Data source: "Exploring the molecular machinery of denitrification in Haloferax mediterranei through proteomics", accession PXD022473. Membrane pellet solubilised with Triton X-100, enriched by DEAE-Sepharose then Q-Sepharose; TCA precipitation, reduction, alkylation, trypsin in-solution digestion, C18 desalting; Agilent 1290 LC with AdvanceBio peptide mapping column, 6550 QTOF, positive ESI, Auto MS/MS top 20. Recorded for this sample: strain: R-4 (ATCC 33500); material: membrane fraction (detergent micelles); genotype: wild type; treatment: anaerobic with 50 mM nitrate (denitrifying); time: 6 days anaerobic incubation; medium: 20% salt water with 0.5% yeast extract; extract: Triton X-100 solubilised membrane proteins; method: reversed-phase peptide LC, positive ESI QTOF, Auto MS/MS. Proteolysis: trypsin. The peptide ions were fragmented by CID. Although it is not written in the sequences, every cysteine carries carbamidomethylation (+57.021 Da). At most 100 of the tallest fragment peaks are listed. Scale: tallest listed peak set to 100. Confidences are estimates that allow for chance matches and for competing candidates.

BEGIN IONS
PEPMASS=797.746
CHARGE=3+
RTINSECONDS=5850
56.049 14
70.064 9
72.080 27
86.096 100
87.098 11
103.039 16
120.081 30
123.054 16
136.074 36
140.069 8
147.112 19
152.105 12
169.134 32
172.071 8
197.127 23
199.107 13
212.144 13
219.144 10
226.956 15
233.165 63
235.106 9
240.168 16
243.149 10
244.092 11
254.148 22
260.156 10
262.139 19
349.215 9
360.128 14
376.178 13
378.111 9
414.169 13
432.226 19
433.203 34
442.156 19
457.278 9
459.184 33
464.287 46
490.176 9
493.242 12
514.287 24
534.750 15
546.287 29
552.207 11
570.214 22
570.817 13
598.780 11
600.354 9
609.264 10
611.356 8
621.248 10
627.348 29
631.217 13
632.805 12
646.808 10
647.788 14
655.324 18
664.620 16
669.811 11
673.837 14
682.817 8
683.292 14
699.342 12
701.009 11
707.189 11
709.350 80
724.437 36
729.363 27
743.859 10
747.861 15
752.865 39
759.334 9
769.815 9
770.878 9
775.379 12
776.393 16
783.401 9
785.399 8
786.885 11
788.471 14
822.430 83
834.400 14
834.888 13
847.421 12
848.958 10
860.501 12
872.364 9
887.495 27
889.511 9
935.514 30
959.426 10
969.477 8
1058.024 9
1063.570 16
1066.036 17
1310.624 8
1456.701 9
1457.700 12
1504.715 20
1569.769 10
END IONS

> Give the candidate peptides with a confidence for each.
FLPVGPIYPDNDQLIYIGNDK
Assignment confidence: secure

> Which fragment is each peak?
y1 (147.112) | y2 (262.139) | y3 (376.178) | y4 (433.203) | y5 (546.287) | y6 (709.350) | y7 (822.430) | y8 (935.514) | y9 (1063.570) | y13 (1504.715) | y13++ (752.865) | y14++ (834.400) | y19++ (1066.036) | b4 (457.278) | b6 (611.356) | b7 (724.437) | b8 (887.495) | b13 (1456.701) | b14 (1569.769) | y13-H2O++ (743.859) | b2-H2O (243.149) | b12-H2O (1310.624) | a2 (233.165) | int. PV-CO (169.134) | int. GN (172.071) | int. PV (197.127) | int. DQ (244.092) | int. PVG (254.148) | int. PDND (442.156) | int. PVGPI (464.287) | int. PDNDQ (570.214) | int. PVGPIY (627.348) | int. PDNDQL (683.292) | imm(P) (70.064) | imm(V) (72.080) | imm(L/I) (86.096) | imm(F) (120.081) | imm(Y) (136.074) | imm(L/I) M+1 (87.098) | b13 M+1 (1457.700)